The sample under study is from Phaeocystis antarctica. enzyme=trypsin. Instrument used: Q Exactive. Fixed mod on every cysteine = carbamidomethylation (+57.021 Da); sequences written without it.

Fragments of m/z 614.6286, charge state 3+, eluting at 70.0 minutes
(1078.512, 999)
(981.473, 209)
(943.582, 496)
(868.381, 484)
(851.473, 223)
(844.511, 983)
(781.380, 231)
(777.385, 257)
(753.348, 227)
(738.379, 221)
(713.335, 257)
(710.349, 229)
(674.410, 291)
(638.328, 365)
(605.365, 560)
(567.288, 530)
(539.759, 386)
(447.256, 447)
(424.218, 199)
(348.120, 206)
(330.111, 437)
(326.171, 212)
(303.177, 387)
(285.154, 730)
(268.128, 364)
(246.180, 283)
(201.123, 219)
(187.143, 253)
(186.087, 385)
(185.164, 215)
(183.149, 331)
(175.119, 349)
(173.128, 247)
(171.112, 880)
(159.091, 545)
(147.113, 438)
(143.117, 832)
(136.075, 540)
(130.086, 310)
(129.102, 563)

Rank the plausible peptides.
VAVDMTFPLDDAPEGHK
Chance of being right: 99%
Other candidates: none

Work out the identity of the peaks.
y1-H2O (129.102), y1-NH3 (130.086), a2 (143.117), y1 (147.113), b2 (171.112), int(PLD) (326.171), int(DMT-H2O) (330.111), int(DMT) (348.120), y10++ (539.759), y5 (567.288), y6 (638.328), y7 (753.348), y8 (868.381), y9 (981.473), y10 (1078.512)

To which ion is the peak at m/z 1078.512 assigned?
It is y10 at m/z 1078.512: the last 10 residues (PLDDAPEGHK), charge 1+.

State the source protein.
Enoyl reductase (ER) domain-containing protein (PANT1444_LOCUS11994, A0A7S0EQV0), residues 266 to 282; the same sequence is also encoded elsewhere (other genes: 1).

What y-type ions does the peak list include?
y1, y5, y6, y7, y8, y9 and y10.